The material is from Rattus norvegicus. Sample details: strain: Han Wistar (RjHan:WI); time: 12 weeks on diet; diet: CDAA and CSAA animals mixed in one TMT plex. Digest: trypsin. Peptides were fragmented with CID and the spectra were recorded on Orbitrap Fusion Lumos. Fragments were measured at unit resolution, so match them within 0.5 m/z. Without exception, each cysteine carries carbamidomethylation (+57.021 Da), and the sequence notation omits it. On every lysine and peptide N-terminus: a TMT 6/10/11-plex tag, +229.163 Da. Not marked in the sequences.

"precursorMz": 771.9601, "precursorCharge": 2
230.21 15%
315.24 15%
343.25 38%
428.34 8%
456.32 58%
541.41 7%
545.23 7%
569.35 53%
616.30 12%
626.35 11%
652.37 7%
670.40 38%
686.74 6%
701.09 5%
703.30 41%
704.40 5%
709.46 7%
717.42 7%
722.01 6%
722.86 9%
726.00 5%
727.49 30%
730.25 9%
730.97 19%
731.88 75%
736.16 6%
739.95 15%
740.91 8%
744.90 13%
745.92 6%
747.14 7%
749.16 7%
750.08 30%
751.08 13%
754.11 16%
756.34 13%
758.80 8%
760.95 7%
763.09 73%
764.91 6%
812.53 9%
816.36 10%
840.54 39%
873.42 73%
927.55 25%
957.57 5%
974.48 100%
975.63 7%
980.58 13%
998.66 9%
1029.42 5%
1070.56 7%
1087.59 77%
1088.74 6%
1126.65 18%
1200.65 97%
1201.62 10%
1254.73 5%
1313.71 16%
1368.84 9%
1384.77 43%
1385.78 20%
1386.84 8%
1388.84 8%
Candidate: LLLTGISAQQNR
How sure: confident, 99%
Precursor mass error: -2.3 ppm
Share of listed intensity explained: 68%
Cleavages seen: 11 of 11
Protein's organism: Rattus norvegicus
Measured neutral mass: 1541.906 Da
Cleavage: one end was not made by the enzyme
Peak annotations: a1 (315.24) | b1 (343.25) | a2 (428.34) | b2 (456.32) | a3 (541.41) | y4 (545.23) | b3 (569.35) | y5 (616.30) | b4-H2O (652.37) | b4 (670.40) | y6 (703.30) | y6 iso1 (704.40) | b5-H2O (709.46) | b5 (727.49) | p-H2O++ (763.09) | a6 (812.53) | y7 (816.36) | b6 (840.54) | y8 (873.42) | b7 (927.55) | y9-NH3 (957.57) | y9 (974.48) | y9 iso1 (975.63) | b8-H2O (980.58) | b8 (998.66) | y10-NH3 (1070.56) | y10 (1087.59) | y10 iso1 (1088.74) | b9 (1126.65) | y11 (1200.65) | y11 iso1 (1201.62) | b10 (1254.73) | b11 (1368.84)